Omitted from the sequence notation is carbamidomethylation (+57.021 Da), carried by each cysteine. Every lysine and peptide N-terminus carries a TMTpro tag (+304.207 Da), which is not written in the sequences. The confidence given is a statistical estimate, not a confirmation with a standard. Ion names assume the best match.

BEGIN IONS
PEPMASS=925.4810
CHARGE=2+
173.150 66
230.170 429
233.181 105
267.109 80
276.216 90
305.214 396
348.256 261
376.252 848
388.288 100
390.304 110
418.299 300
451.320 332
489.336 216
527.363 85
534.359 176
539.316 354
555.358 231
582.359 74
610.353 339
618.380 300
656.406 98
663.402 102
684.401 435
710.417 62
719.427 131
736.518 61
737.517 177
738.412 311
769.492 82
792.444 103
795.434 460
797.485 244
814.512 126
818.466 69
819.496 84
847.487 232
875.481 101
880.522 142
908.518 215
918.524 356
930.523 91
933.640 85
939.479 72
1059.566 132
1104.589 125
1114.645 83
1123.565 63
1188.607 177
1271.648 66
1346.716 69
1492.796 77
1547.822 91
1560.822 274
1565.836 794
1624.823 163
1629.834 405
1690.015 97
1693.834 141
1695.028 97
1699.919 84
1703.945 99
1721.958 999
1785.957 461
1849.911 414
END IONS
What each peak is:
305.21  intact tag
348.26  a1
376.25  b1
451.32  y1
489.34  b2
534.36  y2-CH4SO
618.38  b3
663.40  y3-CH4SO
719.43  b4
792.44  y4-CH4SO
819.50  a5
847.49  b5
930.52  b6-CH4SO
939.48  y5-CH4SO
1059.57  b7-CH4SO
1123.57  b7
1188.61  b8-CH4SO
Proposed sequence: ALETQM(ox)EEM(ox)K
Confidence in the match: 0.99
Calculated mass: 1848.9458 Da
Error: +0.9 ppm
Share of listed intensity explained: 27%
Neutral mass: 1848.947 Da
Order taken from the database: M6-E7, E8-M9

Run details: Species: Homo sapiens. The peptides result from digestion with trypsin. The spectra were recorded on Q Exactive HF-X. The peak lists were processed by MaxQuant, which moves fragments of known charge to their 1+ m/z.